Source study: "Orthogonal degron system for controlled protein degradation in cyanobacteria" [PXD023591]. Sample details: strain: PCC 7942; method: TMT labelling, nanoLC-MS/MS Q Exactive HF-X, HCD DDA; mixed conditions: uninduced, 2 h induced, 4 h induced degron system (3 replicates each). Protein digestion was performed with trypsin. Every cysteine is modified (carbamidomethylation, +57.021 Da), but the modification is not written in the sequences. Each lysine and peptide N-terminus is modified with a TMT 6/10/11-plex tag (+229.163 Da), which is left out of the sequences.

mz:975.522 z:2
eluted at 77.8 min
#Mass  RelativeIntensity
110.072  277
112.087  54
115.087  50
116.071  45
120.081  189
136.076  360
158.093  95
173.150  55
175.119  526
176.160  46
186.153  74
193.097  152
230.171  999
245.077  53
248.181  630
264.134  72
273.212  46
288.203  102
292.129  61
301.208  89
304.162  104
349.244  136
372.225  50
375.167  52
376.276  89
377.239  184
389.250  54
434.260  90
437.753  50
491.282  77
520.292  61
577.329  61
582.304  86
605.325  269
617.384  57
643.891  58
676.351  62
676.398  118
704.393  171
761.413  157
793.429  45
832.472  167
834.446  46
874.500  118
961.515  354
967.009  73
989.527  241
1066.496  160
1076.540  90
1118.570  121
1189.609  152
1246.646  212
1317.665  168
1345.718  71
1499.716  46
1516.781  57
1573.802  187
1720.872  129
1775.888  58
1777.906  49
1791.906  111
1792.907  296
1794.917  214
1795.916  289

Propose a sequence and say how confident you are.
FGGNVGLDEAQIMTLR (confidence 99%)

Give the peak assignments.
230.171 → tag ion
175.119 → y1
961.515 → y8
605.325 → b4
989.527 → b8
1246.646 → y11
120.081 → F immonium
1573.802 → y15
377.239 → b1
704.393 → b5
1317.665 → b11
832.472 → y7
761.413 → b6
1189.609 → b10
349.244 → a1
1118.570 → b9
676.398 → a5
874.500 → b7
288.203 → y2
158.093 → y1-NH3
434.260 → b2
1076.540 → y9
491.282 → b3
967.009 → parent-NH3++
1345.718 → y12
577.329 → a4
520.292 → y4
1516.781 → y14
112.087 → R-NH3 immonium
389.250 → y3
245.077 → int(DE)
372.225 → y3-NH3

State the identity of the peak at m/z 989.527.
The ion observed at m/z 989.527 is b8. It represents the first 8 residues (FGGNVGLD), charge 1+.

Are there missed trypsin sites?
Count: 0.